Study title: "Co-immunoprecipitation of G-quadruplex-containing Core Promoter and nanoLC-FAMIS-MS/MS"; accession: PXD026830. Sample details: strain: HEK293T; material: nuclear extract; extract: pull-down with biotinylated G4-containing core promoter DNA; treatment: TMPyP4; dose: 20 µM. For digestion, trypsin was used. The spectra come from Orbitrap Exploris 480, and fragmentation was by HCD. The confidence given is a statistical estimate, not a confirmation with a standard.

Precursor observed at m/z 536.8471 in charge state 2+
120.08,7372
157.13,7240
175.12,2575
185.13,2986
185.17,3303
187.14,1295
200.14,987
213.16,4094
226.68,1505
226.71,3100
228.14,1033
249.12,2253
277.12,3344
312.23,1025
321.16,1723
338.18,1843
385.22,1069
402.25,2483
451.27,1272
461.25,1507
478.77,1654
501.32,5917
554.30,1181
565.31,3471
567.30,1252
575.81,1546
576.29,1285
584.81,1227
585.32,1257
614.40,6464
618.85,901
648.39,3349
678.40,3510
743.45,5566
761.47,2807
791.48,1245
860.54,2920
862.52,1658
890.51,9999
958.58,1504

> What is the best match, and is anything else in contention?
VLVLFVVQR - confident, 99%

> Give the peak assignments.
{"120.08": "F immonium", "175.12": "y1", "185.17": "a2", "213.16": "b2", "312.23": "b3", "385.22": "y3-NH3", "402.25": "y3", "501.32": "y4", "648.39": "y5", "761.47": "y6", "860.54": "y7"}

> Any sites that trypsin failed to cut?
No.